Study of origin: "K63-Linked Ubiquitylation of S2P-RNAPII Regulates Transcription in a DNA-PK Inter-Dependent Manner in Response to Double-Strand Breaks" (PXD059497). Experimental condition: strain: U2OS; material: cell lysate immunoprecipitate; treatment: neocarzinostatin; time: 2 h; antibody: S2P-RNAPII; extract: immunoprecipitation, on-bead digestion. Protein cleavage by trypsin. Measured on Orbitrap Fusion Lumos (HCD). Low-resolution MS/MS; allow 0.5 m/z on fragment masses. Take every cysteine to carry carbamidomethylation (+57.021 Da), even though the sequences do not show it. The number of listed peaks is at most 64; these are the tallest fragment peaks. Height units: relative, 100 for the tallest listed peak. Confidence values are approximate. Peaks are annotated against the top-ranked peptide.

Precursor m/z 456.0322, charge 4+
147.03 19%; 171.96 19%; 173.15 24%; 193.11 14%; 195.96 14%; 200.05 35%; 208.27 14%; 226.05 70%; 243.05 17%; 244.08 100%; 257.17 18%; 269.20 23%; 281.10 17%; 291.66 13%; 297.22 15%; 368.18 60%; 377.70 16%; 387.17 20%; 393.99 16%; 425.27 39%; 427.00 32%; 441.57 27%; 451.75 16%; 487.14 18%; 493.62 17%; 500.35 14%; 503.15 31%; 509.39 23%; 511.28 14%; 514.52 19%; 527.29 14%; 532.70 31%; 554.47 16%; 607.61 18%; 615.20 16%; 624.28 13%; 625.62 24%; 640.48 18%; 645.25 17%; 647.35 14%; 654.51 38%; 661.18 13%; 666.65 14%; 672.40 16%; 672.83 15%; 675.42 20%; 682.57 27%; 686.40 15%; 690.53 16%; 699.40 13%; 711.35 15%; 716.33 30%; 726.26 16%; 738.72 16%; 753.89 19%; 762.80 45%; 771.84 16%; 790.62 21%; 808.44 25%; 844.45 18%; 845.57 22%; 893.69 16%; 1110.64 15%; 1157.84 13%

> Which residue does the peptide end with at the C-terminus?
Residue: lysine (K).

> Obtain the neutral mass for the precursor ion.
Taking the proton mass 1.00728 off the m/z and then multiplying by 4 gives 1820.100 Da.

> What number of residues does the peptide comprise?
Peptide length = 19 residues.

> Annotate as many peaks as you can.
  244.08 y2
  226.05 b2
  762.80 y16++
  425.27 b9++ or b5
  654.51 y13-H2O++
  532.70 y17+++
  716.33 y8
  173.15 y3++
  269.20 a3
  147.03 y1
  487.14 y5
  844.45 y9
  645.25 y7
  451.75 parent-H2O++++
  297.22 b3
  624.28 b7

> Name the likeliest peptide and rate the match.
KPAGAAKKPKKATGAATPK
Confidence: secure

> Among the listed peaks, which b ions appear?
b2, b3 and b7.

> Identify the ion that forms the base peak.
Peak at m/z 244.08, assigned y2: the last 2 residues (PK), charge 1+.

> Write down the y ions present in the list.
y1, y2, y3, y5, y7, y8, y9, y16 and y17.

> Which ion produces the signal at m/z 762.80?
m/z 762.80 is y16++: the last 16 residues (GAAKKPKKATGAATPK), charge 2+.